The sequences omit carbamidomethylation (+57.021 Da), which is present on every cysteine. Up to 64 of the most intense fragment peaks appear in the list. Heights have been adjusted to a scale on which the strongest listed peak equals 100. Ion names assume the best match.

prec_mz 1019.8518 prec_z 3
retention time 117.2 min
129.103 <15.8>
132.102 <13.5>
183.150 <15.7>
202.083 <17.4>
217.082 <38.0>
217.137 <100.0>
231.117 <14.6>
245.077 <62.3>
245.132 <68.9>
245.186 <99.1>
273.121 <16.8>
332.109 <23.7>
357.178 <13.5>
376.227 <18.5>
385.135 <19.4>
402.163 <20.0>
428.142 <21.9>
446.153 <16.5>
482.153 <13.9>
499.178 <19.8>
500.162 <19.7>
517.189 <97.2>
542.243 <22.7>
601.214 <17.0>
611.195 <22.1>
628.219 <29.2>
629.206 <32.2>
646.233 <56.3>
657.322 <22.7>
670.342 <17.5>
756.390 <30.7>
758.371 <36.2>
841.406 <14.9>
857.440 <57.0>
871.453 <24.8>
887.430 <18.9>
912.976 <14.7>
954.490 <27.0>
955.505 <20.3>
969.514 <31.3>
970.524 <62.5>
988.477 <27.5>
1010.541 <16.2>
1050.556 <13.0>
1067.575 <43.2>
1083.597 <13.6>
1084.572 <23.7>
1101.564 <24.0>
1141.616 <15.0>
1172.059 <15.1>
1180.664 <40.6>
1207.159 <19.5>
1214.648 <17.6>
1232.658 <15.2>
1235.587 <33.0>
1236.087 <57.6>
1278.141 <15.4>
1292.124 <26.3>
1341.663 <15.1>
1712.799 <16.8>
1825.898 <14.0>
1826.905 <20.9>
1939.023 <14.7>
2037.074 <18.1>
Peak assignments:
  132.102 y1
  245.186 y2
  376.227 y3
  1232.658 y11
  245.077 b2
  332.109 b3
  446.153 b4
  517.189 b5
  646.233 b6
  1712.799 b16
  1825.898 b17
  1235.587 b23++
  1292.124 b24++
  1341.663 b25++
  1214.648 y11-H2O
  428.142 b4-H2O
  499.178 b5-H2O
  500.162 b5-NH3
  628.219 b6-H2O
  629.206 b6-NH3
  217.082 a2
  273.121 int(SNA)
  357.178 int(DQL)
  402.163 int(ESNA)
  542.243 int(PLSED)
  670.342 int(PLSEDK)
  1236.087 b23++ M+1
  1826.905 b17 M+1
Proposed peptide: DESNAEPLSEDKGNLLLTGDKDQLVMLL
Probability: 0.90
Mods: none | Calculated monoisotopic mass: 3056.5224 Da | Error: +3.7 ppm | Explained intensity: 47% | Cleavages seen: 12 of 27 | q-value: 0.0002 | Stretches of unproven order: D1-E2, P7-L16, T18-Q23

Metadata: The peptides result from digestion with Asp-N. Fragmentation was carried out by HCD, with Orbitrap Exploris 480 as the instrument.